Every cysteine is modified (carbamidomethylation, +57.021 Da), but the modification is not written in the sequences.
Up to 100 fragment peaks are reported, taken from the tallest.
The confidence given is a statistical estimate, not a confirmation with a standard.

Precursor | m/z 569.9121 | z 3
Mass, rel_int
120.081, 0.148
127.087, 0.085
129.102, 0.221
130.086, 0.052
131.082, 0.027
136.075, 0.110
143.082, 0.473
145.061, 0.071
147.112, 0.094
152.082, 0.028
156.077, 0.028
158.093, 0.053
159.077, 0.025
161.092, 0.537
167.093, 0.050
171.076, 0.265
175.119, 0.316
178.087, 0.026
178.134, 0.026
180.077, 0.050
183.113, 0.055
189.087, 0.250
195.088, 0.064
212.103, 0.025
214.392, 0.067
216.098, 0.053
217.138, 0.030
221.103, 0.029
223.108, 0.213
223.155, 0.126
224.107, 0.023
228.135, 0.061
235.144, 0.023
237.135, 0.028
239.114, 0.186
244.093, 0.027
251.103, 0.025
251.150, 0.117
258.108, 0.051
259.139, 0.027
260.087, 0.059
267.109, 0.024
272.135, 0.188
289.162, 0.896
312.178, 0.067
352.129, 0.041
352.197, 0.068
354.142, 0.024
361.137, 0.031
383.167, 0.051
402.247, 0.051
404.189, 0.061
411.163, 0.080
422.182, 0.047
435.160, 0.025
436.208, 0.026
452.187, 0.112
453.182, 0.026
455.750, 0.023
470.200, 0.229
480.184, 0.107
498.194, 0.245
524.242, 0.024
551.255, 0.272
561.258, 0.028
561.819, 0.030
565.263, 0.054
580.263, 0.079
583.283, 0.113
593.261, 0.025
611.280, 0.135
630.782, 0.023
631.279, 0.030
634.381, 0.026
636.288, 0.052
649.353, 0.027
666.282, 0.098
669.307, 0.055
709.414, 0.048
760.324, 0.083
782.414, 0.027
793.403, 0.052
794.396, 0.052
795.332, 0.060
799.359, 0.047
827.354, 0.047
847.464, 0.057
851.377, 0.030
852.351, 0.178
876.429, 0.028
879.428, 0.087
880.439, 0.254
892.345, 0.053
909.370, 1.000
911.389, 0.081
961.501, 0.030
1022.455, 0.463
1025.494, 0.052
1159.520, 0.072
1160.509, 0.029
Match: STSGDTHLGGEDFDNR (secure)
Modifications: none | Molecular formula: C68H102N22O30 | Calculated monoisotopic mass: 1706.7132 Da | Precursor error: +0.7 ppm | Cleavages seen: 12 of 15 | From protein: Heat shock protein 70 (DPMN_076441, A0A9D3YM93) | Residues the ladder does not order: S1-T2, S3-D5
Peaks accounted for: 120.081 [imm F], 145.061 [int(SG)], 158.093 [y1-NH3], 161.092 [a2], 171.076 [b2-H2O], 175.119 [y1], 189.087 [b2], 221.103 [int(TH-H2O)], 223.155 [int(HL-CO)], 228.135 [int(LGG)], 239.114 [int(TH)], 244.093 [int(GGE)], 251.150 [int(HL)], 258.108 [b3-H2O], 260.087 [int(SGD)], 272.135 [y2-NH3], 289.162 [y2], 352.197 [int(THL)], 354.142 [int(DTH)], 361.137 [int(TSGD)], 404.189 [y3], 411.163 [int(GDTH)], 551.255 [y4], 580.263 [y10^2], 630.782 [y11^2], 631.279 [y11^2 isotope], 666.282 [y5], 760.324 [y14^2], 795.332 [y6], 799.359 [b8], 852.351 [y7], 892.345 [y8-NH3], 909.370 [y8], 1022.455 [y9], 1159.520 [y10]

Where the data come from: The material is from Dreissena polymorpha. The proteins underwent trypsin digestion. Data were collected on Q Exactive HF.